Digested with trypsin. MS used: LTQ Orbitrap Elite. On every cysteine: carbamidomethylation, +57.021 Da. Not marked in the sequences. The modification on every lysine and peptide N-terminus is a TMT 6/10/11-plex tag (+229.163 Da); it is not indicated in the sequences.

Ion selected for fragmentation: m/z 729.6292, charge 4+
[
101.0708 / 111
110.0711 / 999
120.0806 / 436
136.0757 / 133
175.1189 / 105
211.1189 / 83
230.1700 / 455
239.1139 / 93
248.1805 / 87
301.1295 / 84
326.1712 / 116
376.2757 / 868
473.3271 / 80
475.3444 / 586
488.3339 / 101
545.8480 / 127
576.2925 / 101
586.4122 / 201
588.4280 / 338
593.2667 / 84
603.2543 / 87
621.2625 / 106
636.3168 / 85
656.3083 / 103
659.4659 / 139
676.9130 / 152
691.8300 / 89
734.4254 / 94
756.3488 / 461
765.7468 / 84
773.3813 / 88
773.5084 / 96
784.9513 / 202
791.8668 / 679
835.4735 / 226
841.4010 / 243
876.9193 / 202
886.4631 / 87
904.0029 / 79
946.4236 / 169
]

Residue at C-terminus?
Lysine (K)

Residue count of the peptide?
Residues: 21.

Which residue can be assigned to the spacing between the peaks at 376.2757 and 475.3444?
The spacing of 99.0687 matches valine (V), whose residue mass is 99.0684.

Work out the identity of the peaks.
376.2757 y1 +K; 475.3444 y2 +V; 588.4280 y3 +L; 659.4659 y4 +A; 773.5084 y5 +N; 636.3168 b3 +YQD; 773.3813 b4 +H; 886.4631 b5 +L; 576.2925 b7(2+) +HQ; 656.3083 b8(2+) +C; 691.8300 b9(2+) +A; 756.3488 b10(2+) +E; 791.8668 b11(2+) +A; 841.4010 b12(2+) +V; 876.9193 b13(2+) +A; 101.0708 Q immonium; 110.0711 H immonium; 120.0806 F immonium; 136.0757 Y immonium; 230.1700 tag ion

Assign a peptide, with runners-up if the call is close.
YQDHLHQCAEAVAFDQNALVK [99%]

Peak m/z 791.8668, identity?
The ion observed at m/z 791.8668 is b11(2+). It represents the first 11 residues (YQDHLHQCAEA), charge 2+.

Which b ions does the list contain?
b3, b4, b5, b7, b8, b9, b10, b11, b12 and b13.